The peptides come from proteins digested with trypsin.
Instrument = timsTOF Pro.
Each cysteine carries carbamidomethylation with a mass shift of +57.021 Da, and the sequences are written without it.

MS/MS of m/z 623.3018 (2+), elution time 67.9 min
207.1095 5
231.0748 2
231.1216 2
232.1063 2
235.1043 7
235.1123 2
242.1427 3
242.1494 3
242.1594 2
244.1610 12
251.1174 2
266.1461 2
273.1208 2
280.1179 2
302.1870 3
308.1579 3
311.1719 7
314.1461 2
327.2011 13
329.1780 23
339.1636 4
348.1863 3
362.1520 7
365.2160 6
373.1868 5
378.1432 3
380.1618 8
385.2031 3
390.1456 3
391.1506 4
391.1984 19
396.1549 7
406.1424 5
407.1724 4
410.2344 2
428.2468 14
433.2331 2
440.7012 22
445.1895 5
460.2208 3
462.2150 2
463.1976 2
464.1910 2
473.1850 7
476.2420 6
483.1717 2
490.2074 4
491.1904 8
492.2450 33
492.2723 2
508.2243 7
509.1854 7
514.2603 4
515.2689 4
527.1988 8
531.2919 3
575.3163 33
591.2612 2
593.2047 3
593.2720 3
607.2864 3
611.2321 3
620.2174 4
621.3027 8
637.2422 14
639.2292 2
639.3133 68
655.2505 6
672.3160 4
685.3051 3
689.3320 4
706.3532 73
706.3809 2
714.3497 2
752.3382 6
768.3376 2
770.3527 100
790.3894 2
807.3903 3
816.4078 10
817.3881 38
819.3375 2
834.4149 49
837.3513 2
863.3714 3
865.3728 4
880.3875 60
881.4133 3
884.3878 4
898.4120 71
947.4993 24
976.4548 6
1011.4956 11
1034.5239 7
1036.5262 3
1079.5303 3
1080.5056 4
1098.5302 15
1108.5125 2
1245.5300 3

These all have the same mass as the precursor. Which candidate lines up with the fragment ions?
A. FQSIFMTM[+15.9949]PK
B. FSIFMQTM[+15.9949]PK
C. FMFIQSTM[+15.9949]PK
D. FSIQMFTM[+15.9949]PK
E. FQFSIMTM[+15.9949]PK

It is D, FSIQMFTM[+15.9949]PK.

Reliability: 99%
Fragment assignments: 770.3527 -> y6, 706.3532 -> y6-64, 898.4120 -> y7, 639.3133 -> y5, 880.3875 -> y7-18, 834.4149 -> y7-64, 492.2450 -> y4, 575.3163 -> y5-64, 947.4993 -> y8-64, 329.1780 -> int(SIQ), 440.7012 -> y7-18^2+, 391.1984 -> y3, 1098.5302 -> y9, 428.2468 -> y4-64, 327.2011 -> y3-64, 244.1610 -> y2, 1011.4956 -> y8, 527.1988 -> int(MFTM[+15.9949]), 621.3027 -> y5-18, 380.1618 -> int(MFT), 311.1719 -> int(SIQ-18), 396.1549 -> int(FTM[+15.9949]), 362.1520 -> int(MFT-18), 1034.5239 -> y9-64, 235.1043 -> b2, 752.3382 -> y6-18, 476.2420 -> b4, 207.1095 -> a2, 373.1868 -> y3-18, 407.1724 -> int(QMF), 1080.5056 -> y9-18, 348.1863 -> b3, 378.1432 -> int(FTM[+15.9949]-18), 607.2864 -> b5, 460.2208 -> int(SIQM)